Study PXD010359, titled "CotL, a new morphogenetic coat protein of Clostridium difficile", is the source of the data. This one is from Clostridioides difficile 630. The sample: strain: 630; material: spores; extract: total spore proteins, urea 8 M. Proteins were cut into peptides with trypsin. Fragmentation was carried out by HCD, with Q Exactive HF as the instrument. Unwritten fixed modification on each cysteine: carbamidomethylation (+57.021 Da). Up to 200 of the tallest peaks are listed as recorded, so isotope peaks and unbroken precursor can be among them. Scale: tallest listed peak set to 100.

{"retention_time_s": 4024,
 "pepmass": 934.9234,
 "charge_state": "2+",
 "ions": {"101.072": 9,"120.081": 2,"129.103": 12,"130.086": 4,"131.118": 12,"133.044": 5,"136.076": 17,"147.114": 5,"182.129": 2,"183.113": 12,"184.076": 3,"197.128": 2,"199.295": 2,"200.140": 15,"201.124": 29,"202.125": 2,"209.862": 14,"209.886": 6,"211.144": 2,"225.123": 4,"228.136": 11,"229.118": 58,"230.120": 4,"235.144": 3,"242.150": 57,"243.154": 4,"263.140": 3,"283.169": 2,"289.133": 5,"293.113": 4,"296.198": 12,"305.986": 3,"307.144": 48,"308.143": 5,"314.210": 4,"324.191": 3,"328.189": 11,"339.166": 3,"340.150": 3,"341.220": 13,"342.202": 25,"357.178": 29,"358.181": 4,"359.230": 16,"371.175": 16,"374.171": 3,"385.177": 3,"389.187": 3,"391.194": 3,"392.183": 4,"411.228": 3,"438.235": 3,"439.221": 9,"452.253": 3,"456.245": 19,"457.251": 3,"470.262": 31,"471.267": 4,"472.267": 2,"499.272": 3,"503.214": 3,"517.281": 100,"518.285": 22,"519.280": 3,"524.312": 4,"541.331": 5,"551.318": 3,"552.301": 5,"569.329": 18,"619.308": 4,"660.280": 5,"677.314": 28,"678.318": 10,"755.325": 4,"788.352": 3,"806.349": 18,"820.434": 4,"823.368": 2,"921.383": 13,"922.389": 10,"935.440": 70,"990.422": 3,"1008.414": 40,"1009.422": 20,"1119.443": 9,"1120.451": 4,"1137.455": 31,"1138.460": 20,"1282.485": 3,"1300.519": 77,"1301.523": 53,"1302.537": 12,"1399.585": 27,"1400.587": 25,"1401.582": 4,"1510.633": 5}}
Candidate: LDIQVYESDECPLCK
Confidence: 99%
Precursor mass error: -0.5 ppm; Bonds covered: 12 of 14; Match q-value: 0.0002; From protein: Orotate phosphoribosyltransferase (pyrE, Q18CS5); Location: 161-175; Species: Clostridioides difficile
Peak labels: 101.07 is imm. Q, 129.10 is y1-H2O, 130.09 is y1-NH3, 133.04 is imm. C(cam), 136.08 is imm. Y, 147.11 is y1, 200.14 is internal QV-CO, 201.12 is a2, 202.13 is a2+i, 211.14 is internal PL, 228.14 is internal QV, 229.12 is b2, 230.12 is b2+i, 235.14 is internal VY-CO, 242.15 is internal IQ, 243.15 is internal IQ+i, 263.14 is internal VY, 289.13 is y2-H2O, 293.11 is internal YE, 307.14 is y2, 314.21 is a3, 324.19 is b3-H2O, 341.22 is internal IQV, 342.20 is b3, 357.18 is internal DIQ, 358.18 is internal DIQ+i, 371.18 is internal CPL, 374.17 is internal VYE-H2O, 392.18 is internal VYE, 452.25 is b4-H2O, 456.25 is internal DIQV, 457.25 is internal DIQV+i, 470.26 is b4, 471.27 is b4+i, 472.27 is b4+2i, 499.27 is y4-H2O, 517.28 is y4, 518.29 is y4+i, 541.33 is a5, 551.32 is b5-H2O, 552.30 is b5-NH3, 569.33 is b5, 660.28 is y5-NH3, 677.31 is y5, 678.32 is y5+i, 755.33 is y12-H2O^2, 806.35 is y6, 921.38 is y7, 922.39 is y7+i, 1008.41 is y8, 1009.42 is y8+i, 1119.44 is y9-H2O, 1120.45 is y9-H2O+i, 1137.46 is y9, 1138.46 is y9+i, 1300.52 is y10, 1301.52 is y10+i, 1302.54 is y10+2i, 1399.59 is y11, 1400.59 is y11+i, 1401.58 is y11+2i, 1510.63 is y12-NH3